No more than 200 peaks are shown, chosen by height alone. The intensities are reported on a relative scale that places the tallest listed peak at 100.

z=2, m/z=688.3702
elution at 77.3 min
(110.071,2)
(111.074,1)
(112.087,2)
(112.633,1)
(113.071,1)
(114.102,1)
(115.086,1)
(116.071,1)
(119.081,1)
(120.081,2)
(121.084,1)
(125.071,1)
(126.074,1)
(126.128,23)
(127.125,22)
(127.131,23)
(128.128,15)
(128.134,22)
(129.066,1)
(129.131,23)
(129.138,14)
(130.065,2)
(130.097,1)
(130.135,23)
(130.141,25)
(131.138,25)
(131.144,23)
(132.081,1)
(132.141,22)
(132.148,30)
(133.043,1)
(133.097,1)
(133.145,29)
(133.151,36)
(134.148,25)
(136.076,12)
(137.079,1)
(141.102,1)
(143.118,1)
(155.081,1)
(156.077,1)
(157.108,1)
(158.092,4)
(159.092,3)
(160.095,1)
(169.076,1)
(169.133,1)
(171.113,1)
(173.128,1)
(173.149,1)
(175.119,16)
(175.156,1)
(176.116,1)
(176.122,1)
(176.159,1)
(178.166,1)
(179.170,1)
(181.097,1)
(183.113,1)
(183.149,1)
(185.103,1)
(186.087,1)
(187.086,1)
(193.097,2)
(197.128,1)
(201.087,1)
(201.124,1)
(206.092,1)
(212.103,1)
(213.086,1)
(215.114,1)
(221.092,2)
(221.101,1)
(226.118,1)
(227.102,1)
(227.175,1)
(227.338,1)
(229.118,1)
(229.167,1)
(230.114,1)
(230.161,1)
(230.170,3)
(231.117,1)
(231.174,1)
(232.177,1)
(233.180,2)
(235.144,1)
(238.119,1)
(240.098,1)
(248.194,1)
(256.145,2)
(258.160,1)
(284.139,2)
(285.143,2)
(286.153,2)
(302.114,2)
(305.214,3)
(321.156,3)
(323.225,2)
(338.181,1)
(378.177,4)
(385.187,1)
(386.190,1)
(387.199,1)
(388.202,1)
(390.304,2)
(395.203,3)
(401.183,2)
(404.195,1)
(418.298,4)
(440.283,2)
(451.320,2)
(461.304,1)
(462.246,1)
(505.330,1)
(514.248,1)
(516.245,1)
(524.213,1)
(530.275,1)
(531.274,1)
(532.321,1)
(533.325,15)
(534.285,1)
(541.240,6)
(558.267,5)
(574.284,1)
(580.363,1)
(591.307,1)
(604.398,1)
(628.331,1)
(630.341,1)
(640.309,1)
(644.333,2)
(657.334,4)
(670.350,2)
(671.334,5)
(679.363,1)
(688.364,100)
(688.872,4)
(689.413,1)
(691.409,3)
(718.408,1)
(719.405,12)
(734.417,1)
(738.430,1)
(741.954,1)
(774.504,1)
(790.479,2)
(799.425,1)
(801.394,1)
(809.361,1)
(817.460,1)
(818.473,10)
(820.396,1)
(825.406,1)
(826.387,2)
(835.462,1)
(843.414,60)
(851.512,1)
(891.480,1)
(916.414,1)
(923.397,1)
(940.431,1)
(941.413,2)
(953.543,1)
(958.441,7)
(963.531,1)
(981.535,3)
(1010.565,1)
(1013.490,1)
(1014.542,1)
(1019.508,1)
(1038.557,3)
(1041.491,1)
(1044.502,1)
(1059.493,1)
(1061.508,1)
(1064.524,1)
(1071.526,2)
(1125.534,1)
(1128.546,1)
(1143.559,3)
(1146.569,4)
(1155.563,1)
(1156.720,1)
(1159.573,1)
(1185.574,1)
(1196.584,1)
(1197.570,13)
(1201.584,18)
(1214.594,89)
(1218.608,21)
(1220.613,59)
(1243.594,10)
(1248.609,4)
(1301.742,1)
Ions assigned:
m/z 175.12: y1 +R
m/z 338.18: y2 +Y
m/z 395.20: y3 +G
m/z 558.27: y4 +Y
m/z 657.33: y5 +V
m/z 843.41: y6 +W
m/z 958.44: y7 +D
m/z 418.30: b1 +[+304.2071]-L
m/z 533.33: b2 +D
m/z 719.41: b3 +W
m/z 818.47: b4 +V
m/z 981.54: b5 +Y
m/z 1038.56: b6 +G
m/z 157.11: y1-18
m/z 158.09: y1-17
m/z 321.16: y2-17
m/z 378.18: y3-17
m/z 541.24: y4-17
m/z 640.31: y5-17
m/z 826.39: y6-17
m/z 940.43: y7-18
m/z 941.41: y7-17
m/z 963.53: b5-18
m/z 390.30: a1
m/z 505.33: a2
m/z 691.41: a3
m/z 790.48: a4
m/z 953.54: a5
m/z 1010.57: a6
m/z 679.36: p-18^2+
m/z 401.18: internal-DWV
m/z 112.09: R-17 immonium
m/z 136.08: Y immonium
m/z 159.09: W immonium
m/z 305.21: whole tag
m/z 126.13: reporter ion
m/z 127.13: reporter ion
m/z 127.13: reporter ion
m/z 128.13: reporter ion
m/z 128.13: reporter ion
m/z 129.13: reporter ion
m/z 129.14: reporter ion
m/z 130.14: reporter ion
m/z 130.14: reporter ion
m/z 131.14: reporter ion
m/z 131.14: reporter ion
m/z 132.14: reporter ion
m/z 132.15: reporter ion
m/z 133.15: reporter ion
m/z 133.15: reporter ion
m/z 134.15: reporter ion
m/z 137.08: Y immonium isotope
m/z 160.10: W immonium isotope
m/z 176.12: y1 isotope
ID: [+304.2071]-LDWVYGYR
Probability: 0.99
Modifications: a TMTpro tag on the N-terminus; Formula: C60[13C]7H95N13[15N]2O16; Precursor error: +0.1 ppm; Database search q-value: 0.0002

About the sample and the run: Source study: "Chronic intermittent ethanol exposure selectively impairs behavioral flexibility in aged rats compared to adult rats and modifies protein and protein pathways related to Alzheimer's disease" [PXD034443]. Species sampled: Rattus norvegicus. Conditions of this sample: material: hippocampus; time: young adult (8 weeks old at start); tmt mix: ethanol gavage and water gavage rats; fraction: 14. enzyme=trypsin. The experiment used Q Exactive HF as its mass spectrometer.